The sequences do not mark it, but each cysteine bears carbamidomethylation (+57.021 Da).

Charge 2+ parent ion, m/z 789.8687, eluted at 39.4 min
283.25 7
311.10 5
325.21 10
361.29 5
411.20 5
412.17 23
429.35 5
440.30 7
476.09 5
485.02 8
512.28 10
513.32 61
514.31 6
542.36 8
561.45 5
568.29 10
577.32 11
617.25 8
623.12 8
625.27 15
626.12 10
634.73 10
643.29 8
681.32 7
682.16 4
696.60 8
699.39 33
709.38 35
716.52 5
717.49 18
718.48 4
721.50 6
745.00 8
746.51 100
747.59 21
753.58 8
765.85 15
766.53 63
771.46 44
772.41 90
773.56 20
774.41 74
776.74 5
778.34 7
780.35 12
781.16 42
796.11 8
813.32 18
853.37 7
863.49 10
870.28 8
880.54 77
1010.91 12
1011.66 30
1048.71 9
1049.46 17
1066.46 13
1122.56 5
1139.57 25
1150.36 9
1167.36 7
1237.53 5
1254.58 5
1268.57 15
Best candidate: FYEQMNGPVTSGSR[+6.0201]
Probability: 0.99
Runners-up: none found
Mods: a heavy SILAC label on R14 | Error: -0.7 ppm | Taxon: Mus musculus
Peak assignments: 325.21 = y3 | 513.32 = y5 | 709.38 = y7 | 766.53 = y8 | 880.54 = y9 | 1011.66 = y10 | 1139.57 = y11 | 1268.57 = y12 | 634.73 = y12^2+ | 716.52 = y13^2+ | 311.10 = b2 | 440.30 = b3 | 568.29 = b4 | 699.39 = b5 | 813.32 = b6 | 870.28 = b7 | 1066.46 = b9 | 1254.58 = b11 | 863.49 = y9-NH3 | 1122.56 = y11-NH3 | 681.32 = b5-H2O | 853.37 = b7-NH3 | 1049.46 = b9-NH3 | 1237.53 = b11-NH3 | 283.25 = a2 | 412.17 = a3 or y4 | 781.16 = p-H2O^2+ | 514.31 = y5 iso1

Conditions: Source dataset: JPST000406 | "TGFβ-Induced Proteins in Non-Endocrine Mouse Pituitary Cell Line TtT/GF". Sample: Mus musculus. Sample details: strain: TtT/GF; material: cultured cells; silac mix: vehicle (light) and SB431542 TGFβ receptor I inhibitor (heavy); fraction: fraction 10. Proteins were subjected to digestion with trypsin. The spectra were recorded on LTQ Orbitrap. Fragment masses are of low resolution, good to about 0.5 m/z.